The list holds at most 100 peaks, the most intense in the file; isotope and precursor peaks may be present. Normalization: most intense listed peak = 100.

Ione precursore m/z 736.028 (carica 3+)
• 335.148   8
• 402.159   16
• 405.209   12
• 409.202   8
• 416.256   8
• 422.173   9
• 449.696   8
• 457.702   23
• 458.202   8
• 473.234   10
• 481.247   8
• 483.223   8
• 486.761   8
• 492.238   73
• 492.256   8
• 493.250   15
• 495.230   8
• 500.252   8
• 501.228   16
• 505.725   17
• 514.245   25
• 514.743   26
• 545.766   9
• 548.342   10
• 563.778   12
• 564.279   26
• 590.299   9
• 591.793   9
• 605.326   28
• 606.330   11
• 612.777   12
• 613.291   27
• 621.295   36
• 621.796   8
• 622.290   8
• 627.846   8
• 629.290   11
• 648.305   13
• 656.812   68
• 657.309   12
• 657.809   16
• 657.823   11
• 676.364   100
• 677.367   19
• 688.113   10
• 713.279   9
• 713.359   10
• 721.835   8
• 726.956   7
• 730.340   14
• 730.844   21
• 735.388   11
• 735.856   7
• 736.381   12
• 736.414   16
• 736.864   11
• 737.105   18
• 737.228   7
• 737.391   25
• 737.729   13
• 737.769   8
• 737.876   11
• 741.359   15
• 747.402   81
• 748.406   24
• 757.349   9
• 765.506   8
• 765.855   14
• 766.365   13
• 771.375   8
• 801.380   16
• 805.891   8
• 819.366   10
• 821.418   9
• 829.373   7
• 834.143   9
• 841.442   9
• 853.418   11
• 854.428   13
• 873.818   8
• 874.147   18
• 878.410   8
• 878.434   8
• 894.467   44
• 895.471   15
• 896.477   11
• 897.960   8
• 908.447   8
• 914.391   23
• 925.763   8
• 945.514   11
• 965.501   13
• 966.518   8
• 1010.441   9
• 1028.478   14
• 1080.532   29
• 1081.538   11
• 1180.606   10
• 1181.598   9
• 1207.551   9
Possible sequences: {"ASDQVQNNGLVDAFAALSSGNK": "very strong"}
Formula: C92H148N28O35
Calculated monoisotopic mass: 2205.0662 Da
Backbone bonds with an ion: 13 of 21
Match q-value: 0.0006
Species: Bos taurus
Precursor neutral mass: 2205.062 Da
Cleavage: one end was not made by the enzyme
Order taken from the database: A1-Q4, N7-G9, S19-K22
Fragment assignments:
y7: 676.364
y8: 747.402
y5: 492.238
y9: 894.467
y11: 1080.532
y6: 605.326
y8 M+1: 748.406
b9: 914.391
y7 M+1: 677.367
b4: 402.159
b5: 501.228
y9 M+1: 895.471
precursor-NH3+++: 730.340
y10: 965.501
y4: 405.209
b6: 629.290
y6 M+1: 606.330
y9 M+2: 896.477
y17++: 853.418
y11 M+1: 1081.538
a5: 473.234
b10-NH3: 1010.441
y12++: 590.299
b5-H2O: 483.223

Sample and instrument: Organism(s): Bos taurus. The digestion used trypsin. Instrument = timsTOF Pro.